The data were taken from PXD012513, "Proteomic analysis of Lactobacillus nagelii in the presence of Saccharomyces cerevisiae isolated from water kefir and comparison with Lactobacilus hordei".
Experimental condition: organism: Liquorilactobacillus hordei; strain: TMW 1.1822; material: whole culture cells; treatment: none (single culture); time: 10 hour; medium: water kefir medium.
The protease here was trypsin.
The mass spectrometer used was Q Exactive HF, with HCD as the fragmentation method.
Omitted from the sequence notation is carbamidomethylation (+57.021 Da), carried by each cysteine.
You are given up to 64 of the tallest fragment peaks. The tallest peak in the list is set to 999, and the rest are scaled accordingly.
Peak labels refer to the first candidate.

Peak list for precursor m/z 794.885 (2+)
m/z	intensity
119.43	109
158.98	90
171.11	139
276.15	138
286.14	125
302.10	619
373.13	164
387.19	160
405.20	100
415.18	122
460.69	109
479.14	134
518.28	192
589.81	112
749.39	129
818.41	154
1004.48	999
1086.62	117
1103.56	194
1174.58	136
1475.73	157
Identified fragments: 1004.48 [y7] | 1103.56 [y8] | 518.28 [y4] | 373.13 [GEDA internal] | 387.19 [y3-H2O] | 818.41 [y6] | 171.11 [b2] | 276.15 [y2] | 1174.58 [y9] | 286.14 [DAV internal] | 415.18 [b4] | 405.20 [y3]
Putative IDs:
  IGEDAVWNWIEEK (prob. 99%)
Chemical formula: C73H105N17O23 | Calculated mass: 1587.7569 Da | Protein match: Probable GTP-binding protein EngB (engB, A0A3Q8CDL6)